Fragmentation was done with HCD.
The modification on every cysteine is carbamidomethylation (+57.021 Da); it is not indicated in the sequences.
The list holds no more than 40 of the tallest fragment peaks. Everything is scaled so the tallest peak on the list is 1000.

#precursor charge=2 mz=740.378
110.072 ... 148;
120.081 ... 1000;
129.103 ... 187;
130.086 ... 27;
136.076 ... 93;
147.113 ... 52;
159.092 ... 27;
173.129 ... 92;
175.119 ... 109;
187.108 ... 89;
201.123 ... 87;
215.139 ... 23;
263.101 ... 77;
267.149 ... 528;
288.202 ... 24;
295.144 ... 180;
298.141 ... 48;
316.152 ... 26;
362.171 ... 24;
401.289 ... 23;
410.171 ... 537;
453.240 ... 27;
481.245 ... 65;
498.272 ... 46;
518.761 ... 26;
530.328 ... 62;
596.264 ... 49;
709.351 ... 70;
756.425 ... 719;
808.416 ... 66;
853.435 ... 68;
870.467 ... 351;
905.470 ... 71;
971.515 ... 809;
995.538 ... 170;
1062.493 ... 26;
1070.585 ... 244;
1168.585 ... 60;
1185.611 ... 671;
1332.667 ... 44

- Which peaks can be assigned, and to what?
  y1 +R 175.119
y2 +L 288.202
y3 +I 401.289
y4 +E 530.328
y6 +PE 756.425
y7 +N 870.467
y8 +T 971.515
y9 +V 1070.585
y10 +N(+0.98) 1185.611
y11 +F 1332.667
b2 +FF 295.144
b3 +N(+0.98) 410.171
y7-NH3 853.435
y10-NH3 1168.585
a2 267.149
int VT-CO 173.129
int VT 201.123
int FN(+0.98) 263.101
int N(+0.98)VT-H2O 298.141
int N(+0.98)VT 316.152
int FN(+0.98)V 362.171
imm F 120.081

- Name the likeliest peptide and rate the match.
  * FFN(+0.98)VTNPEEILR	99%

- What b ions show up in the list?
  b2 and b3.

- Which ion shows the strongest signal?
  Peak m/z 120.081 -> imm F: the immonium ion of phenylalanine.

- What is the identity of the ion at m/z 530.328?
  The ion observed at m/z 530.328 is y4. It represents the last 4 residues (EILR), charge 1+.

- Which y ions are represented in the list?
  y1, y2, y3, y4, y6, y7, y8, y9, y10 and y11.